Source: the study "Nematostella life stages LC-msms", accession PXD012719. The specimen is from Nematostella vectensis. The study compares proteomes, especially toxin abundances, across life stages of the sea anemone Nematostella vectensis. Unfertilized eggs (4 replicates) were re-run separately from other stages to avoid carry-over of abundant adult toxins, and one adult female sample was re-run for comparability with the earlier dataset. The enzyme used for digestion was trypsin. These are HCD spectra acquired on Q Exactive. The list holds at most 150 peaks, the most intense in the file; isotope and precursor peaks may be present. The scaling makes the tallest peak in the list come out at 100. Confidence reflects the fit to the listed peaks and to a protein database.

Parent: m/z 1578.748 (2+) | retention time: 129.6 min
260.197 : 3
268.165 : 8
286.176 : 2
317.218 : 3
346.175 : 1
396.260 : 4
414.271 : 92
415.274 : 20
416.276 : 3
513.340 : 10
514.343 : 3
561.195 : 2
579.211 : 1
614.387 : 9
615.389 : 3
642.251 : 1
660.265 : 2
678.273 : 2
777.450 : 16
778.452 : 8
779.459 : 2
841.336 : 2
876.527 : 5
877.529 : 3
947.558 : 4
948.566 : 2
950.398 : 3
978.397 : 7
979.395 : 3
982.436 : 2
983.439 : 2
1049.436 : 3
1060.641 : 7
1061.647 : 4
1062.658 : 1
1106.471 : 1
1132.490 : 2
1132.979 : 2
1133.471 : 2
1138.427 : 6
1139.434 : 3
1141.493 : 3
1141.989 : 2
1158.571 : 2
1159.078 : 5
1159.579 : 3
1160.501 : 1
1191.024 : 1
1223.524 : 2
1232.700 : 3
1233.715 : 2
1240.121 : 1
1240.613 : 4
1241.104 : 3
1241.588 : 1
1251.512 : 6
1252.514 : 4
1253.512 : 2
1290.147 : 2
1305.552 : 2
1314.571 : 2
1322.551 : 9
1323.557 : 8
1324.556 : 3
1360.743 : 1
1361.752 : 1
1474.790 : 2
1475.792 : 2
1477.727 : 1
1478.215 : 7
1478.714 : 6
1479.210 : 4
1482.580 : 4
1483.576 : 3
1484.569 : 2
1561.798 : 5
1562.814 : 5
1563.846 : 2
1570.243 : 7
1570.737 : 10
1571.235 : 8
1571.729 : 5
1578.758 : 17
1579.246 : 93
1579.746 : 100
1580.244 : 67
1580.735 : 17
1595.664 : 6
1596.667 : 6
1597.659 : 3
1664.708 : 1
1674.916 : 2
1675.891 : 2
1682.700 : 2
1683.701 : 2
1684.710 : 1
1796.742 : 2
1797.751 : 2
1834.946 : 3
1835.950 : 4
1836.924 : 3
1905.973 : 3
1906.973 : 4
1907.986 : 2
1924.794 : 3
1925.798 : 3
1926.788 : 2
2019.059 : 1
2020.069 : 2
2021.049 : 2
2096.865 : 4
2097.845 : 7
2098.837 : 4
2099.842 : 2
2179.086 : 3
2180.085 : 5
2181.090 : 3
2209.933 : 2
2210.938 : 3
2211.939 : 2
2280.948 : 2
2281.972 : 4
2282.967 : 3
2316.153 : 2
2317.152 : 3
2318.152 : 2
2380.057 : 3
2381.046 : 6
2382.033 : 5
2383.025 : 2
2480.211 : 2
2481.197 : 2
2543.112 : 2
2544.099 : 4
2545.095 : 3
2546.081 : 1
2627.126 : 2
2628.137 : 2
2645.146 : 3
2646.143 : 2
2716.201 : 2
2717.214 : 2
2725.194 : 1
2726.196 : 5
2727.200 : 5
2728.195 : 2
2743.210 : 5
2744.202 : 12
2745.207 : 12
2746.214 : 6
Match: SDASSMVYHC[Carbamidomethyl]LAC[Carbamidomethyl]LSNQGDLAVYTVPGLK 99%
Mods: carbamidomethylation on C10 and carbamidomethylation on C13
Matched intensity: 55%
Bond coverage: 22 of 28
Source protein: Lethal giant larvae homologue 2 domain-containing protein (NEMVEDRAFT_v1g85009, A7RKR7)
Species: Nematostella vectensis
Neutral mass: 3155.481 Da
Residues whose order the peaks leave open: S1-D2, A3-M6, G18-D19, L28-K29
Fragment matches: 260.197 is y2; 268.165 is int(PGL); 317.218 is y3; 396.260 is y4-H2O; 414.271 is y4; 415.274 is y4 isotope; 416.276 is y4 2nd isotope; 513.340 is y5; 514.343 is y5 isotope; 561.195 is b6-H2O; 579.211 is b6; 614.387 is y6; 615.389 is y6 isotope; 660.265 is b7-H2O; 678.273 is b7; 777.450 is y7; 778.452 is y7 isotope; 779.459 is y7 2nd isotope; 841.336 is b8; 876.527 is y8; 877.529 is y8 isotope; 947.558 is y9; 948.566 is y9 isotope; 950.398 is a9; 978.397 is b9; 979.395 is b9 isotope; 1060.641 is y10; 1061.647 is y10 isotope; 1062.658 is y10 2nd isotope; 1138.427 is b10; 1139.434 is b10 isotope; 1158.571 is y21++; 1223.524 is a11; 1232.700 is y12; 1240.121 is y22++; 1240.613 is y22++ isotope; 1241.104 is y22++ 2nd isotope; 1251.512 is b11; 1252.514 is b11 isotope; 1253.512 is b11 2nd isotope; 1322.551 is b12; 1323.557 is b12 isotope; 1324.556 is b12 2nd isotope; 1360.743 is y13; 1361.752 is y13 isotope; 1474.790 is y14; 1475.792 is y14 isotope; 1477.727 is y27++; 1482.580 is b13; 1483.576 is b13 isotope; 1484.569 is b13 2nd isotope; 1570.243 is p-NH3++; 1570.737 is p-NH3++ isotope; 1571.235 is p-NH3++ 2nd isotope; 1571.729 is p-NH3++ 3rd isotope; 1595.664 is b14; 1596.667 is b14 isotope; 1597.659 is b14 2nd isotope; 1664.708 is b15-H2O; 1674.916 is y16; 1682.700 is b15; 1683.701 is b15 isotope; 1684.710 is b15 2nd isotope; 1796.742 is b16; 1797.751 is b16 isotope; 1834.946 is y17; 1835.950 is y17 isotope; 1905.973 is y18; 1906.973 is y18 isotope; 1907.986 is y18 2nd isotope; 1924.794 is b17; 1925.798 is b17 isotope; 1926.788 is b17 2nd isotope; 2019.059 is y19; 2020.069 is y19 isotope; 2096.865 is b19; 2179.086 is y20; 2180.085 is y20 isotope; 2181.090 is y20 2nd isotope; 2209.933 is b20; 2210.938 is b20 isotope; 2211.939 is b20 2nd isotope; 2280.948 is b21; 2316.153 is y21; 2317.152 is y21 isotope; 2318.152 is y21 2nd isotope; 2380.057 is b22; 2381.046 is b22 isotope; 2382.033 is b22 2nd isotope; 2383.025 is b22 3rd isotope; 2543.112 is b23; 2544.099 is b23 isotope; 2545.095 is b23 2nd isotope; 2546.081 is b23 3rd isotope; 2627.126 is b24-NH3; 2628.137 is b24-NH3 isotope; 2725.194 is b25-H2O; 2726.196 is b25-NH3; 2727.200 is b25-NH3 isotope; 2728.195 is b25-NH3 2nd isotope; 2743.210 is b25; 2744.202 is b25 isotope; 2745.207 is b25 2nd isotope; 2746.214 is b25 3rd isotope